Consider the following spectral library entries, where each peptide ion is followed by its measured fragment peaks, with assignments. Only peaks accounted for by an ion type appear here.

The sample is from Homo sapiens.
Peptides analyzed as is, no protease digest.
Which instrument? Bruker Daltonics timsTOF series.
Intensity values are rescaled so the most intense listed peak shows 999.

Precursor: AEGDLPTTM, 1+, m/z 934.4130
251.1010(41) "y2",
282.1390(58) "PTT-H2O internal",
300.1500(31) "PTT internal",
352.1440(43) "y3",
355.1220(36) "b4-H2O",
373.1300(153) "b4",
431.1950(133) "y4-H2O",
449.2000(999) "y4",
458.2200(173) "a5",
468.2040(35) "b5-H2O",
486.2140(131) "b5",
555.2740(44) "a6",
562.2820(138) "y5",
583.2660(42) "b6",
656.3220(25) "a7",
666.3070(38) "b7-H2O",
684.3170(127) "b7",
734.3360(43) "y7",
757.3660(84) "a8",
767.3500(50) "b8-H2O",
785.3580(119) "b8",
916.4020(65) "parent-H2O"
P(correct): 99%